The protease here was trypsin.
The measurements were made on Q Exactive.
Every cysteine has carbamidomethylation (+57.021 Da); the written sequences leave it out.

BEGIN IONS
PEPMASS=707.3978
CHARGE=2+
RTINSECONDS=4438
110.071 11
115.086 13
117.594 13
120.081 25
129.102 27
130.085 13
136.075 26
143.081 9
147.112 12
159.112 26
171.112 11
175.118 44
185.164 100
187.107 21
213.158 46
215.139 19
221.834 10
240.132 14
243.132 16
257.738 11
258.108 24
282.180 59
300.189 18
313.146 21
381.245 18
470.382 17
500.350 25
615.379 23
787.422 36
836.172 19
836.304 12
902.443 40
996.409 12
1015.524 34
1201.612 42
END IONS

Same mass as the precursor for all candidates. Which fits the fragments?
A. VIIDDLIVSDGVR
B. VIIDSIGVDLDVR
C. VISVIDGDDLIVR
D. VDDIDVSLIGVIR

Answer: C
The counts of b and y ions that match are 2 for A, 2 for B, 8 for C and 1 for D.

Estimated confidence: very strong, 99%
Ions assigned: 175.118 is y1; 500.350 is y4; 615.379 is y5; 787.422 is y7; 902.443 is y8; 1015.524 is y9; 1201.612 is y11; 213.158 is b2; 300.189 is b3; 282.180 is b3-H2O; 381.245 is b4-H2O; 185.164 is a2; 159.112 is internal-SV-CO; 187.107 is internal-SV